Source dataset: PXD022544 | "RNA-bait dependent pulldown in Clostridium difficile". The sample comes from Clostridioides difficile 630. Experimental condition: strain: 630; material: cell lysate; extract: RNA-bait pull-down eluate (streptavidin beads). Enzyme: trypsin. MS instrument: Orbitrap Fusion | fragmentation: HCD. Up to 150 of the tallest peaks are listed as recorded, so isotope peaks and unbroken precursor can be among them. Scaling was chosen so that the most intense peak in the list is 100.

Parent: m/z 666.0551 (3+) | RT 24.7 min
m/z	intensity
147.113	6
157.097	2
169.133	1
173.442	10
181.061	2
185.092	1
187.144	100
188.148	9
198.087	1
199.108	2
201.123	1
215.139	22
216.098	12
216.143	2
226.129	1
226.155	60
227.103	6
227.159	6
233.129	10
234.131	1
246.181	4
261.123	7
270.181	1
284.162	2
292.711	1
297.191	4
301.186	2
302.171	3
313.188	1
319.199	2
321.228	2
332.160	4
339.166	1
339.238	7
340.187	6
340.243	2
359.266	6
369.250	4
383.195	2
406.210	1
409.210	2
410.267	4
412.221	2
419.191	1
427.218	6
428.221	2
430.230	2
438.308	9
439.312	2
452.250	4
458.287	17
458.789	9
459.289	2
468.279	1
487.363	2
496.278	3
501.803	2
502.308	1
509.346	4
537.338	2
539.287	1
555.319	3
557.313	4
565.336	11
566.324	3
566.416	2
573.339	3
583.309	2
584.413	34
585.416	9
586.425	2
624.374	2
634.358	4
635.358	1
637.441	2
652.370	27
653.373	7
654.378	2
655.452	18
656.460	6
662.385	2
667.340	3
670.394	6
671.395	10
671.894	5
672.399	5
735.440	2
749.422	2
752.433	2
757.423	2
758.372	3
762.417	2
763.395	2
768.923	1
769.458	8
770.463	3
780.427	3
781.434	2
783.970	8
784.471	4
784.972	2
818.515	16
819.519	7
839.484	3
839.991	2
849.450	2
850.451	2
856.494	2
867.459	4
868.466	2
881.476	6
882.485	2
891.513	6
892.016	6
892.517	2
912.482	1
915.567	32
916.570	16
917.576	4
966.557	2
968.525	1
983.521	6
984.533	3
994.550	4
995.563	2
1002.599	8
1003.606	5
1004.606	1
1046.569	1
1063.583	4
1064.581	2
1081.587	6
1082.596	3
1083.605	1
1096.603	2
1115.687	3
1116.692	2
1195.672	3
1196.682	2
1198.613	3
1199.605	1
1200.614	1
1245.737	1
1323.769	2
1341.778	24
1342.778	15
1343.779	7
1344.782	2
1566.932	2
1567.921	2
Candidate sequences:
1) TISQPKPELSPYAPKIVK (0.99)
Calculated mass: 1995.1405 Da | Mass error: +1.5 ppm | Matched intensity: 84% | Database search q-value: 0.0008 | Source protein: Polyribonucleotide nucleotidyltransferase (pnp, Q18BI4) | Location: 542-559 | Taxon: Clostridioides difficile | Residues whose order the peaks leave open: T1-I2
Fragment matches:
mz,ion
147.11,y1
157.10,internal SP-CO
185.09,internal SP
187.14,a2
188.15,a2 isotope
198.09,internal SQ-H2O
199.11,internal PE-CO
201.12,internal IS
215.14,b2
216.10,internal SQ
216.14,b2 isotope
226.16,internal PK
227.10,internal PE
227.16,internal PK isotope
233.13,internal PY-CO
234.13,internal PY-CO isotope
246.18,y2
261.12,internal PY
284.16,b3-H2O
292.71,y5 2+
297.19,internal APK
302.17,b3
332.16,internal PYA
339.24,internal PKI
340.19,internal PEL
340.24,internal PKI isotope
359.27,y3
412.22,b4-H2O
419.19,internal SPYA
427.22,internal PELS
428.22,internal PELS isotope
430.23,b4
438.31,internal PKIV
439.31,internal PKIV isotope
452.25,internal PKPE
458.29,y8 2+
458.79,y8 2+ isotope
459.29,y8 2+ 2nd isotope
468.28,internal KPEL
487.36,y4
501.80,y9 2+
502.31,y9 2+ isotope
557.31,internal PYAPK
565.34,internal PKPEL
584.41,y5
585.42,y5 isotope
586.43,y5 2nd isotope
652.37,internal PKPELS
653.37,internal PKPELS isotope
654.38,internal PKPELS 2nd isotope
655.45,y6
656.46,y6 isotope
662.39,y12-H2O 2+
670.39,internal PYAPKI
671.40,y12 2+
671.89,y12 2+ isotope
672.40,y12 2+ 2nd isotope
735.44,y13 2+
752.43,b7
783.97,y14 2+
784.47,y14 2+ isotope
784.97,y14 2+ 2nd isotope
818.52,y7
819.52,y7 isotope
839.48,y15-NH3 2+
839.99,y15-NH3 2+ isotope
881.48,b8
882.49,b8 isotope
891.51,y16 2+
892.02,y16 2+ isotope
892.52,y16 2+ 2nd isotope
915.57,y8
916.57,y8 isotope
917.58,y8 2nd isotope
966.56,a9
994.55,b9
1002.60,y9
1003.61,y9 isotope
1004.61,y9 2nd isotope
1063.58,b10-H2O
1064.58,b10-H2O isotope
1081.59,b10
1082.60,b10 isotope
1083.61,b10 2nd isotope
1115.69,y10
1116.69,y10 isotope
1323.77,y12-H2O
1341.78,y12
1342.78,y12 isotope
1343.78,y12 2nd isotope
1344.78,y12 3rd isotope
1566.93,y14